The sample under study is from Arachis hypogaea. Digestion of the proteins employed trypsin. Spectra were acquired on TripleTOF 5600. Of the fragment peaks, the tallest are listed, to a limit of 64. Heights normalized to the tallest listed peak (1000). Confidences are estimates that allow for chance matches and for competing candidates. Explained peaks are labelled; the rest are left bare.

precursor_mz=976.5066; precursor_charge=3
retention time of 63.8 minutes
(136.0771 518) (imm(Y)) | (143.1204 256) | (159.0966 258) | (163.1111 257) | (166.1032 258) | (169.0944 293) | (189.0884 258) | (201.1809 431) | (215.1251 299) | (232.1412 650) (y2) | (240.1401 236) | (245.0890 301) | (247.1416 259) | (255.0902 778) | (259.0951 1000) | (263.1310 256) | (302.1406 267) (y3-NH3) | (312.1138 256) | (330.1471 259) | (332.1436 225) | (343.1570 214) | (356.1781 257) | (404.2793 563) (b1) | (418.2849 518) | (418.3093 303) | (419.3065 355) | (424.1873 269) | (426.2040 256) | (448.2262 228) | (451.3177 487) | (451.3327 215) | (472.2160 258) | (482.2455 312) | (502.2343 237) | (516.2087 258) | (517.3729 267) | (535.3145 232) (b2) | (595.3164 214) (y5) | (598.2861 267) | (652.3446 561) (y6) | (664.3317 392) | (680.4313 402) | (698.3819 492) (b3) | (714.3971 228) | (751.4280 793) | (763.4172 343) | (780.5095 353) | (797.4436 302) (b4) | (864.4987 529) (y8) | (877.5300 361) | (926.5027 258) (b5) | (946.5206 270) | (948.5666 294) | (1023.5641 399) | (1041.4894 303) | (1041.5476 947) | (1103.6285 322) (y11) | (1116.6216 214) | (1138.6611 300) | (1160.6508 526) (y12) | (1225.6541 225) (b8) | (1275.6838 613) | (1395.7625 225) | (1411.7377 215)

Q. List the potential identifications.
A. [+304.2054]-VMYVEDIAEGLENGPAALVGLYSGR
Assignment confidence: near certain, 99%

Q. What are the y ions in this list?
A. y2, y5, y6, y8, y11 and y12.